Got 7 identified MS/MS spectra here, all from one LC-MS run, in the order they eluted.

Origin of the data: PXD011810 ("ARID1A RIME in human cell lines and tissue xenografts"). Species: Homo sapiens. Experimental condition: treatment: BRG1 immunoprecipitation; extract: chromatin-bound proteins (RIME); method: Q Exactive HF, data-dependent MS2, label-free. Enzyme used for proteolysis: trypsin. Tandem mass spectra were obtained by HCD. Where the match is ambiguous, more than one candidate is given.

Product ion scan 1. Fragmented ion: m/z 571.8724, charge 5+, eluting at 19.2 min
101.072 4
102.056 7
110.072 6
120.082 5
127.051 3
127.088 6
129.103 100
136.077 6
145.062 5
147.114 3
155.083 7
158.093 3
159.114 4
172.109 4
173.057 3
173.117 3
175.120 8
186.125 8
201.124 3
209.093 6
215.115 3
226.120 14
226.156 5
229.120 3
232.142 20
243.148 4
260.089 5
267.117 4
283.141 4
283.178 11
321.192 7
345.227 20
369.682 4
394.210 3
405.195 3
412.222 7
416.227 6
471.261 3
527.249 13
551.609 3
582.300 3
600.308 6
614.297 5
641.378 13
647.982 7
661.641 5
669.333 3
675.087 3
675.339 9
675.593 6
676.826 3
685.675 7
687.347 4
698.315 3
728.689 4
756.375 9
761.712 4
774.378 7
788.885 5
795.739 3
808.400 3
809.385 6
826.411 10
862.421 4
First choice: RATSPSSSVSGDFDDGHHSVSTPGPSRK [fairly confident, 90%]
Precursor mass error: +0.9 ppm; Intensity explained: 40%; Cleavages seen: 9 of 27; Protein's organism: Homo sapiens
Matched peaks:
101.072 4 n/a
102.056 7 n/a
110.072 6 imm H
120.082 5 imm F
127.051 3 n/a
127.088 6 n/a
129.103 100 y1-H2O+
136.077 6 n/a
145.062 5 n/a
147.114 3 y1+
155.083 7 n/a
158.093 3 n/a
159.114 4 n/a
172.109 4 n/a
173.057 3 n/a
173.117 3 n/a
175.120 8 n/a
186.125 8 n/a
201.124 3 n/a
209.093 6 n/a
215.115 3 n/a
226.120 14 n/a
226.156 5 n/a
229.120 3 n/a
232.142 20 n/a
243.148 4 n/a
260.089 5 n/a
267.117 4 n/a
283.141 4 n/a
283.178 11 n/a
321.192 7 y6++
345.227 20 n/a
369.682 4 n/a
394.210 3 n/a
405.195 3 n/a
412.222 7 n/a
416.227 6 b4+
471.261 3 n/a
527.249 13 n/a
551.609 3 n/a
582.300 3 b6-H2O+
600.308 6 b6+
614.297 5 n/a
641.378 13 y6+
647.982 7 n/a
661.641 5 y19+++
669.333 3 b7-H2O+
675.087 3 n/a
675.339 9 n/a
675.593 6 n/a
676.826 3 n/a
685.675 7 n/a
687.347 4 b7+
698.315 3 n/a
728.689 4 n/a
756.375 9 b8-H2O+
761.712 4 n/a
774.378 7 b8+
788.885 5 y15++
795.739 3 n/a
808.400 3 n/a
809.385 6 n/a
826.411 10 n/a
862.421 4 y16++

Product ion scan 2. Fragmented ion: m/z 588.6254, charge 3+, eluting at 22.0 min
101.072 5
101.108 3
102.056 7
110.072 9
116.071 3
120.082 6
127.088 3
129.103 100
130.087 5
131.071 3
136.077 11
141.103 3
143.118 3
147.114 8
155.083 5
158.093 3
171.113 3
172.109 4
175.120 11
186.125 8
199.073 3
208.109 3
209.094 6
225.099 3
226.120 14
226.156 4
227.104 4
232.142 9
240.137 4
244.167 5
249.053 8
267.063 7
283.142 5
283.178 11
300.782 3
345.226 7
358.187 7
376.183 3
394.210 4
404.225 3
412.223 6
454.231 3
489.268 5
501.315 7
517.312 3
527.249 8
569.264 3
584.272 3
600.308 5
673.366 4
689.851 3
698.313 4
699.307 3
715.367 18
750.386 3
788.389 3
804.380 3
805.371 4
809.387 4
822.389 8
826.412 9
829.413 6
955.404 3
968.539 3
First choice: QHGAVQSGGLNPELNDK [fairly confident, 90%]
Precursor mass error: -3.1 ppm; Intensity explained: 47%; Cleavages seen: 6 of 16; Protein's organism: Homo sapiens
Matched peaks:
101.072 5 a1+
101.108 3 imm K
102.056 7 imm E
110.072 9 imm H
116.071 3 n/a
120.082 6 n/a
127.088 3 n/a
129.103 100 y1-H2O+
130.087 5 y1-NH3+
131.071 3 n/a
136.077 11 n/a
141.103 3 n/a
143.118 3 n/a
147.114 8 y1+
155.083 5 n/a
158.093 3 n/a
171.113 3 n/a
172.109 4 n/a
175.120 11 n/a
186.125 8 n/a
199.073 3 n/a
208.109 3 n/a
209.094 6 n/a
225.099 3 n/a
226.120 14 n/a
226.156 4 n/a
227.104 4 n/a
232.142 9 n/a
240.137 4 n/a
244.167 5 n/a
249.053 8 n/a
267.063 7 n/a
283.142 5 n/a
283.178 11 n/a
300.782 3 n/a
345.226 7 n/a
358.187 7 y6++
376.183 3 y3+
394.210 4 n/a
404.225 3 n/a
412.223 6 n/a
454.231 3 int(LNPE)
489.268 5 y4+
501.315 7 n/a
517.312 3 n/a
527.249 8 n/a
569.264 3 int(PELND)
584.272 3 n/a
600.308 5 y5-H2O+
673.366 4 n/a
689.851 3 n/a
698.313 4 n/a
699.307 3 n/a
715.367 18 y6+
750.386 3 n/a
788.389 3 n/a
804.380 3 b9-H2O+
805.371 4 b9-NH3+
809.387 4 b16++
822.389 8 b9+
826.412 9 n/a
829.413 6 y7+
955.404 3 n/a
968.539 3 n/a

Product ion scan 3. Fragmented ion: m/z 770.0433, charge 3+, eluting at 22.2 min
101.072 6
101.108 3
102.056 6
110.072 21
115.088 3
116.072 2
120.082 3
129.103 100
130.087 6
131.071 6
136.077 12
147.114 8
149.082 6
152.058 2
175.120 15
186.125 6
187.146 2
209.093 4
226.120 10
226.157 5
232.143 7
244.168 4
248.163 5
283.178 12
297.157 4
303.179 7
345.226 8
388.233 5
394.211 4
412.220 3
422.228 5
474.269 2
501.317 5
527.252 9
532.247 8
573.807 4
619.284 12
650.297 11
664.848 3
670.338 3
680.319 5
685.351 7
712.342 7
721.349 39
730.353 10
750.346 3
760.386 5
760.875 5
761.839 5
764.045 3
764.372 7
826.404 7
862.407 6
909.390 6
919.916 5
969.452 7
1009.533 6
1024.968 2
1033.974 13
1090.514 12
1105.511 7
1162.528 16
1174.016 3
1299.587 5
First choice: KLEVDSHSLHGPVNDEESSTK [confident, 99%]
Precursor mass error: +4.4 ppm; Intensity explained: 51%; Cleavages seen: 14 of 20; Protein's organism: Homo sapiens
Matched peaks:
101.072 6 n/a
101.108 3 a1+
102.056 6 imm E
110.072 21 imm H
115.088 3 n/a
116.072 2 y2-NH3++
120.082 3 n/a
129.103 100 y1-H2O+
130.087 6 y1-NH3+
131.071 6 n/a
136.077 12 n/a
147.114 8 y1+
149.082 6 n/a
152.058 2 n/a
175.120 15 n/a
186.125 6 n/a
187.146 2 n/a
209.093 4 n/a
226.120 10 n/a
226.157 5 n/a
232.143 7 n/a
244.168 4 n/a
248.163 5 y2+
283.178 12 n/a
297.157 4 n/a
303.179 7 n/a
345.226 8 n/a
388.233 5 n/a
394.211 4 n/a
412.220 3 n/a
422.228 5 y4+
474.269 2 n/a
501.317 5 n/a
527.252 9 n/a
532.247 8 n/a
573.807 4 b10++
619.284 12 n/a
650.297 11 y12++
664.848 3 n/a
670.338 3 n/a
680.319 5 y6+
685.351 7 n/a
712.342 7 n/a
721.349 39 n/a
730.353 10 n/a
750.346 3 y14++
760.386 5 n/a
760.875 5 n/a
761.839 5 n/a
764.045 3 parent-H2O+++
764.372 7 parent-NH3+++
826.404 7 n/a
862.407 6 y16++
909.390 6 y8+
919.916 5 y17++
969.452 7 y18++
1009.533 6 b9+
1024.968 2 y19-H2O++
1033.974 13 y19++
1090.514 12 y20++
1105.511 7 y10+
1162.528 16 y11+
1174.016 3 n/a
1299.587 5 y12+

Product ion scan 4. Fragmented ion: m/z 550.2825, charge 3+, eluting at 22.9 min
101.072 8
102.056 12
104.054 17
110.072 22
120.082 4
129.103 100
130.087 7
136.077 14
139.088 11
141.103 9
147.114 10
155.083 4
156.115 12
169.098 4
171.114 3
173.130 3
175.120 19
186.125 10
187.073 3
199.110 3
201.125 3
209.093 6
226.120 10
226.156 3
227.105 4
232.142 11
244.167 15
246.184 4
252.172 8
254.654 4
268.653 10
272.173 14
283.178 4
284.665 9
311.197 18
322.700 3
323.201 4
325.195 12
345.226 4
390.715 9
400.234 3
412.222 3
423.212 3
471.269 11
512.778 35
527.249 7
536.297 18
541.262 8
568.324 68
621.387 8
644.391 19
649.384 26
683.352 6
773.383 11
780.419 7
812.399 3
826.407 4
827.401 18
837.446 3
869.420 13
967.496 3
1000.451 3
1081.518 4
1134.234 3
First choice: HRELIMGEDPAQPR [confident, 99%]
Precursor mass error: +6.4 ppm; Intensity explained: 48%; Cleavages seen: 11 of 13; Protein's organism: Homo sapiens
Matched peaks:
101.072 8 imm Q
102.056 12 imm E
104.054 17 imm M
110.072 22 imm H
120.082 4 n/a
129.103 100 n/a
130.087 7 n/a
136.077 14 n/a
139.088 11 n/a
141.103 9 int(PA-CO)
147.114 10 n/a
155.083 4 n/a
156.115 12 n/a
169.098 4 int(PA)
171.114 3 n/a
173.130 3 n/a
175.120 19 y1+
186.125 10 n/a
187.073 3 int(GE)
199.110 3 n/a
201.125 3 n/a
209.093 6 n/a
226.120 10 int(QP)
226.156 3 n/a
227.105 4 n/a
232.142 11 n/a
244.167 15 n/a
246.184 4 n/a
252.172 8 n/a
254.654 4 n/a
268.653 10 b4++
272.173 14 y2+
283.178 4 n/a
284.665 9 y5++
311.197 18 n/a
322.700 3 n/a
323.201 4 n/a
325.195 12 b5++
345.226 4 n/a
390.715 9 b6++
400.234 3 y3+
412.222 3 n/a
423.212 3 b3+
471.269 11 y4+
512.778 35 n/a
527.249 7 n/a
536.297 18 b4+
541.262 8 b9++
568.324 68 y5+
621.387 8 a5+
644.391 19 n/a
649.384 26 b5+
683.352 6 y6+
773.383 11 n/a
780.419 7 b6+
812.399 3 y7+
826.407 4 n/a
827.401 18 n/a
837.446 3 b7+
869.420 13 y8+
967.496 3 n/a
1000.451 3 y9+
1081.518 4 b9+
1134.234 3 n/a

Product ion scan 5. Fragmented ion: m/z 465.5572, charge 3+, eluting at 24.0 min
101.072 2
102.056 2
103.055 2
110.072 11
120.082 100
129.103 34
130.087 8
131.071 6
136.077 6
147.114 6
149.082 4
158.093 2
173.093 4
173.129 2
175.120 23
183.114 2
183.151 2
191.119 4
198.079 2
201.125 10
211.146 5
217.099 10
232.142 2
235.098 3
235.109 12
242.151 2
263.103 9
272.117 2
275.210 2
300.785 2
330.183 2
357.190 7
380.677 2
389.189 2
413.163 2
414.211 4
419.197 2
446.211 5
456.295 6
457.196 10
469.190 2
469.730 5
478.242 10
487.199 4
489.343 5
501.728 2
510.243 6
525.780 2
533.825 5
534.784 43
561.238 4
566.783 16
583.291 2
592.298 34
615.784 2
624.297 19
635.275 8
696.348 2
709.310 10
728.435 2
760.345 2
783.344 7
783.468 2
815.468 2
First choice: FDLQNPSRM[Oxidation]DR [confident, 99%]
Precursor mass error: +6.4 ppm; Intensity explained: 58%; Cleavages seen: 6 of 10; Protein's organism: Homo sapiens
Matched peaks:
101.072 2 imm Q
102.056 2 n/a
103.055 2 n/a
110.072 11 n/a
120.082 100 imm F
129.103 34 n/a
130.087 8 n/a
131.071 6 n/a
136.077 6 n/a
147.114 6 n/a
149.082 4 n/a
158.093 2 y1-NH3+
173.093 4 n/a
173.129 2 n/a
175.120 23 y1+
183.114 2 n/a
183.151 2 n/a
191.119 4 n/a
198.079 2 n/a
201.125 10 n/a
211.146 5 n/a
217.099 10 n/a
232.142 2 n/a
235.098 3 n/a
235.109 12 a2+
242.151 2 n/a
263.103 9 b2+
272.117 2 n/a
275.210 2 n/a
300.785 2 n/a
330.183 2 n/a
357.190 7 y6-CH4SO++
380.677 2 y6-NH3++
389.189 2 y6++
413.163 2 n/a
414.211 4 y7-CH4SO++
419.197 2 n/a
446.211 5 y7++
456.295 6 n/a
457.196 10 n/a
469.190 2 n/a
469.730 5 n/a
478.242 10 y8-CH4SO++
487.199 4 n/a
489.343 5 n/a
501.728 2 y8-NH3++
510.243 6 y8++
525.780 2 n/a
533.825 5 n/a
534.784 43 y9-CH4SO++
561.238 4 n/a
566.783 16 y9++
583.291 2 n/a
592.298 34 y10-CH4SO++
615.784 2 y10-NH3++
624.297 19 y10++
635.275 8 n/a
696.348 2 n/a
709.310 10 n/a
728.435 2 n/a
760.345 2 y6-NH3+
783.344 7 n/a
783.468 2 n/a
815.468 2 n/a

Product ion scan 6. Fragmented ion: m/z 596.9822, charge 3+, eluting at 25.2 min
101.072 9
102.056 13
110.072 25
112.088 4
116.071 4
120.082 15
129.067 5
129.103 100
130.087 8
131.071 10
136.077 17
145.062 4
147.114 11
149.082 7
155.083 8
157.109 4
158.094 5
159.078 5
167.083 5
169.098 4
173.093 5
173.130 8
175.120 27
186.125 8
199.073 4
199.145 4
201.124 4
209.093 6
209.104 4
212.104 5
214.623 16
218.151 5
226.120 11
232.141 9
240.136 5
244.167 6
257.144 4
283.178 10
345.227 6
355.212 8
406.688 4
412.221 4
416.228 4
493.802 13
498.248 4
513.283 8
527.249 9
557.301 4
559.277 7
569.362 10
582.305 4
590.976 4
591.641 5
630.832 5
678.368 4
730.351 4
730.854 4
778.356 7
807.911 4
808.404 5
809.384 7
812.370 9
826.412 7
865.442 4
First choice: RRDIQQTLTQNMER [fairly confident, 90%]
Precursor mass error: +10.4 ppm; Intensity explained: 19%; Cleavages seen: 4 of 13; Protein's organism: Homo sapiens
Matched peaks:
101.072 9 imm Q
102.056 13 imm E
110.072 25 n/a
112.088 4 imm R-NH3
116.071 4 n/a
120.082 15 n/a
129.067 5 n/a
129.103 100 n/a
130.087 8 n/a
131.071 10 n/a
136.077 17 n/a
145.062 4 n/a
147.114 11 n/a
149.082 7 n/a
155.083 8 n/a
157.109 4 b2++
158.094 5 y1-NH3+
159.078 5 n/a
167.083 5 n/a
169.098 4 n/a
173.093 5 n/a
173.130 8 n/a
175.120 27 y1+
186.125 8 n/a
199.073 4 n/a
199.145 4 n/a
201.124 4 n/a
209.093 6 n/a
209.104 4 n/a
212.104 5 n/a
214.623 16 b3++
218.151 5 n/a
226.120 11 n/a
232.141 9 n/a
240.136 5 n/a
244.167 6 n/a
257.144 4 n/a
283.178 10 n/a
345.227 6 n/a
355.212 8 n/a
406.688 4 n/a
412.221 4 n/a
416.228 4 n/a
493.802 13 n/a
498.248 4 n/a
513.283 8 n/a
527.249 9 n/a
557.301 4 n/a
559.277 7 n/a
569.362 10 n/a
582.305 4 n/a
590.976 4 parent-H2O+++
591.641 5 n/a
630.832 5 n/a
678.368 4 n/a
730.351 4 y12-NH3++
730.854 4 y12-NH3++ 13C
778.356 7 y6+
807.911 4 b13++
808.404 5 y13-NH3++
809.384 7 n/a
812.370 9 n/a
826.412 7 n/a
865.442 4 n/a

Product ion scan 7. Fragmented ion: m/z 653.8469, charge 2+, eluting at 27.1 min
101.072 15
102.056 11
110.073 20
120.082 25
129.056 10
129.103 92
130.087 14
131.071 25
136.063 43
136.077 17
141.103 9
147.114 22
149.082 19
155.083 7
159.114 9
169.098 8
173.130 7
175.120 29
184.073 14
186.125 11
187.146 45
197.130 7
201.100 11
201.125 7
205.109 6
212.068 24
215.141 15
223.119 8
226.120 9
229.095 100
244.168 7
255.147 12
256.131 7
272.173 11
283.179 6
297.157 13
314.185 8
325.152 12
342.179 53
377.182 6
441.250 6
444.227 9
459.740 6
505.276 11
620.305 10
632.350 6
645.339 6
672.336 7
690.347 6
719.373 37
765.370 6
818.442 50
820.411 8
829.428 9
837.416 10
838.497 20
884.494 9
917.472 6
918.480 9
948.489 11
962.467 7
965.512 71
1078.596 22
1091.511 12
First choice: NNLFVVDRSDK [confident, 99%]
Precursor mass error: +8.8 ppm; Intensity explained: 51%; Cleavages seen: 7 of 10; Protein's organism: Homo sapiens
Matched peaks:
101.072 15 n/a
102.056 11 n/a
110.073 20 n/a
120.082 25 imm F
129.056 10 n/a
129.103 92 y1-H2O+
130.087 14 y1-NH3+
131.071 25 n/a
136.063 43 n/a
136.077 17 n/a
141.103 9 n/a
147.114 22 y1+
149.082 19 n/a
155.083 7 n/a
159.114 9 n/a
169.098 8 n/a
173.130 7 n/a
175.120 29 n/a
184.073 14 n/a
186.125 11 n/a
187.146 45 n/a
197.130 7 n/a
201.100 11 a2+
201.125 7 n/a
205.109 6 n/a
212.068 24 b2-NH3+
215.141 15 n/a
223.119 8 n/a
226.120 9 n/a
229.095 100 b2+
244.168 7 n/a
255.147 12 n/a
256.131 7 n/a
272.173 11 n/a
283.179 6 n/a
297.157 13 n/a
314.185 8 a3+
325.152 12 b3-NH3+
342.179 53 b3+
377.182 6 n/a
441.250 6 n/a
444.227 9 n/a
459.740 6 n/a
505.276 11 y4+
620.305 10 y5+
632.350 6 n/a
645.339 6 parent-NH3++
672.336 7 n/a
690.347 6 n/a
719.373 37 y6+
765.370 6 n/a
818.442 50 y7+
820.411 8 n/a
829.428 9 n/a
837.416 10 n/a
838.497 20 n/a
884.494 9 n/a
917.472 6 n/a
918.480 9 n/a
948.489 11 y8-NH3+
962.467 7 n/a
965.512 71 y8+
1078.596 22 y9+
1091.511 12 n/a